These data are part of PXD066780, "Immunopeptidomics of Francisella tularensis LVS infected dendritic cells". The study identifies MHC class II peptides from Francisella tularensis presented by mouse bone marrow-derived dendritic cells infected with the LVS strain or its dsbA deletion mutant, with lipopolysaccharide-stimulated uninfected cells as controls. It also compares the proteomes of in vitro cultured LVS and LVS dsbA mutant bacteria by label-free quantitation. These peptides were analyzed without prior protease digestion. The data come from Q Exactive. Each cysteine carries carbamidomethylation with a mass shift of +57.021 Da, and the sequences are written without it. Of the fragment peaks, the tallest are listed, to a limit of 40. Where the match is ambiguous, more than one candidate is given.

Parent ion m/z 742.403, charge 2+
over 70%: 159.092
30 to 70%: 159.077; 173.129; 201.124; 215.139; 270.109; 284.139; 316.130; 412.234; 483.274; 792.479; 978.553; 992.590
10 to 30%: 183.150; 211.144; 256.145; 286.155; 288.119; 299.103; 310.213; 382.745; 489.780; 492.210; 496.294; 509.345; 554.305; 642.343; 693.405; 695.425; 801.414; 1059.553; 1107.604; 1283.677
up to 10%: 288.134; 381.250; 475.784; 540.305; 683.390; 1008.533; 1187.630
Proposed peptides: {"VTPWKAPIVWEGT": "90%"}
PTMs: none
Calculated mass: 1482.7871 Da
Intensity explained: 47%
Backbone bonds with an ion: 3 of 12
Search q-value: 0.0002
From protein: N-acetyllactosaminide alpha-1,3-galactosyltransferase (Ggta1, P23336)
Position in protein: 126-138
Organism: Mus musculus
Order not fixed by the main ion series: V1-T2, P3-A6, P7-V9, W10-T13
Fragment annotation: y2-H2O+ at 159.077 | imm W at 159.092 | a2+ at 173.129 | b2+ at 201.124 | y3-H2O+ at 288.119 | int(PIV) at 310.213 | int(APIV) at 381.250 | int(PWK) at 412.234 | int(PWKA) at 483.274 | y4+ at 492.210 | int(PIVW) at 496.294 | y11++ at 642.343 | b6+ at 683.390 | int(PWKAPI) at 693.405 | y7+ at 801.414 | b9+ at 992.590 | y11+ at 1283.677